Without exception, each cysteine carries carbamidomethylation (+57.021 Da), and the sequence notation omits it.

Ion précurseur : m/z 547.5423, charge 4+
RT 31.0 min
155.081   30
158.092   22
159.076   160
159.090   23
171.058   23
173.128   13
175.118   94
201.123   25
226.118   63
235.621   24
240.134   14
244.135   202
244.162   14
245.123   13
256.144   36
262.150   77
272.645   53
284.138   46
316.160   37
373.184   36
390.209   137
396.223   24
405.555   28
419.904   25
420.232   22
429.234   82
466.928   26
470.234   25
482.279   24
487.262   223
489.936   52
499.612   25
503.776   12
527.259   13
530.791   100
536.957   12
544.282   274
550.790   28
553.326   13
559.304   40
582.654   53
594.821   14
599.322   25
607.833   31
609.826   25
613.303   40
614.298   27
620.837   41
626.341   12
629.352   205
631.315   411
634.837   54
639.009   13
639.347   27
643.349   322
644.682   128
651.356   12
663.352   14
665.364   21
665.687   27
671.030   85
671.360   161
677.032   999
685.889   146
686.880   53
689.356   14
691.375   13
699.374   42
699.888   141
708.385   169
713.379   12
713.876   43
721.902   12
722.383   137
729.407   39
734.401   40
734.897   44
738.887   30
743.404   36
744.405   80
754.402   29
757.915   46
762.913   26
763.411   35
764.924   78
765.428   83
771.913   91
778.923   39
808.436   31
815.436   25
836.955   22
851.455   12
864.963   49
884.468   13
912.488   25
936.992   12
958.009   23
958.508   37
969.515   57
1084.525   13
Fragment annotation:
- internal GP, 155.081
- y1-NH3, 158.092
- b2, 159.076
- W immonium, 159.090
- internal LS-CO, 173.128
- y1, 175.118
- internal LS, 201.123
- internal PQ, 226.118
- y4-NH3^2, 235.621
- y4^2, 244.135
- y2-NH3, 245.123
- internal PW-CO, 256.144
- y2, 262.150
- y5^2, 272.645
- internal PW, 284.138
- y6^2, 316.160
- y3-NH3, 373.184
- y3, 390.209
- y4-NH3, 470.234
- y4, 487.262
- y5-NH3, 527.259
- y5, 544.282
- internal PWLR, 553.326
- y16^3, 582.654
- b10^2, 609.826
- y6-H2O, 613.303
- y6, 631.315
- y17^3, 644.682
- y18^3, 677.032
- y13^2, 689.356
- b13-H2O^2, 713.379
- b13-NH3^2, 713.876
- b13^2, 722.383
- y14^2, 738.887
- y7, 744.405
- b14^2, 778.923
- y8, 815.436
- y16-NH3^2, 864.963
- y9, 912.488
- y17-NH3^2, 958.009
- y17-NH3^2 iso1, 958.508
- y10, 969.515
Suggested sequence: GTPWLRVHRDGPALSGPQSR
Conf.: almost certain, 99%
Mods: none
Calculated monoisotopic mass: 2186.1457 Da
Error: -2.6 ppm
Intensity explained: 57%
Precursor neutral mass: 2186.140 Da
Stretches of unproven order: G1-T2, L5-R6, H8-D10

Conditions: organism=Homo sapiens. Recorded for this sample: clinical group: rheumatoid arthritis; material: CD14+ monocytes; method: LC-MS/MS Q Exactive. Proteins were proteolysed with trypsin. Fragmented by HCD.